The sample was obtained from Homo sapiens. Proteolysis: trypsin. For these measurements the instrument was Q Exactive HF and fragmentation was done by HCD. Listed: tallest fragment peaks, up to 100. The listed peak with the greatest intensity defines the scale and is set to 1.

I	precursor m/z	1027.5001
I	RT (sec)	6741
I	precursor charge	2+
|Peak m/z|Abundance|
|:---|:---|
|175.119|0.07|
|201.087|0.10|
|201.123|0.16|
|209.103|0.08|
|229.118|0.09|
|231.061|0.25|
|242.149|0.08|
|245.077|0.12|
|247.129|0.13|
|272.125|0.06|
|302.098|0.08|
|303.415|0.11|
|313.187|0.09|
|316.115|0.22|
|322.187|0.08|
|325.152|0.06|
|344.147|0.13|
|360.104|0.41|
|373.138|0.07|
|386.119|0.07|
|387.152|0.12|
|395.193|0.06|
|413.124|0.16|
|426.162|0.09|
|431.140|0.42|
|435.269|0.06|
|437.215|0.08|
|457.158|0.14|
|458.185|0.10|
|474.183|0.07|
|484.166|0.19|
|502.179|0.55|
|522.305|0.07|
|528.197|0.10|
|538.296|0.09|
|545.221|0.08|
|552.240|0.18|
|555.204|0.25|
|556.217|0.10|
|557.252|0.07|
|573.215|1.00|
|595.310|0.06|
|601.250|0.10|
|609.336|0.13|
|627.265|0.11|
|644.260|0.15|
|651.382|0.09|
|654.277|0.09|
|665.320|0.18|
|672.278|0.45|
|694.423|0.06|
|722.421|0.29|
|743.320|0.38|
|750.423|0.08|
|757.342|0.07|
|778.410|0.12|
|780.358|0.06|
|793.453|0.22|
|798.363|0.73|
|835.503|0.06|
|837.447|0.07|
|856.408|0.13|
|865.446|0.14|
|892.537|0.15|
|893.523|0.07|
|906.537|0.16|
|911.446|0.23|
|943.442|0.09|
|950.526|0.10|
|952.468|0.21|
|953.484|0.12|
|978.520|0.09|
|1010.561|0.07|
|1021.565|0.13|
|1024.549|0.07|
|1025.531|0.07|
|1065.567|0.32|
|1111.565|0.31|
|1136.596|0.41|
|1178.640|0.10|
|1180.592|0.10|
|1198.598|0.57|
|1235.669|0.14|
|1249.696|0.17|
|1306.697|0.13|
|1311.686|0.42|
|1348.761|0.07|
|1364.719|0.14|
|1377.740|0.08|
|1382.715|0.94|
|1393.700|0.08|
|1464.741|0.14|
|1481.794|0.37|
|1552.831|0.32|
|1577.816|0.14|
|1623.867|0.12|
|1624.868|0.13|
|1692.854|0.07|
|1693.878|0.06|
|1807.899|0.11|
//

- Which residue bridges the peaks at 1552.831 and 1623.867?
  The distance between the peaks is 71.036, which fits the residue mass of alanine (A), 71.037.

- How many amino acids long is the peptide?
  Its length is 20 residues.

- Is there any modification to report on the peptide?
  None to report.

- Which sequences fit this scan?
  {"DDEAAAVALSSLIHALDDLD": "secure, 99%"}

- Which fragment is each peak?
  m/z 201.087: int(EA)
m/z 201.123: int(LS)
m/z 209.103: int(HA)
m/z 229.118: y2-H2O
m/z 231.061: b2
m/z 242.149: int(AAV)
m/z 245.077: int(DE)
m/z 247.129: y2
m/z 272.125: int(EAA)
m/z 313.187: int(AAAV)
m/z 316.115: int(DEA)
m/z 322.187: int(IHA)
m/z 344.147: y3-H2O
m/z 360.104: b3
m/z 387.152: int(DEAA)
m/z 413.124: b4-H2O
m/z 431.140: b4
m/z 435.269: int(LIHA)
m/z 437.215: int(HALD)
m/z 474.183: a5
m/z 484.166: b5-H2O
m/z 502.179: b5
m/z 545.221: a6
m/z 555.204: b6-H2O
m/z 573.215: b6
m/z 654.277: b7-H2O
m/z 672.278: b7
m/z 743.320: b8
m/z 780.358: y7-H2O
m/z 798.363: y7
m/z 856.408: b9
m/z 911.446: y8
m/z 943.442: b10
m/z 1024.549: y9
m/z 1111.565: y10
m/z 1180.592: y11-H2O
m/z 1198.598: y11
m/z 1311.686: y12
m/z 1364.719: y13-H2O
m/z 1382.715: y13
m/z 1393.700: b14
m/z 1464.741: b15
m/z 1481.794: y14
m/z 1552.831: y15
m/z 1577.816: b16
m/z 1623.867: y16
m/z 1624.868: y16 isotope
m/z 1692.854: b17
m/z 1807.899: b18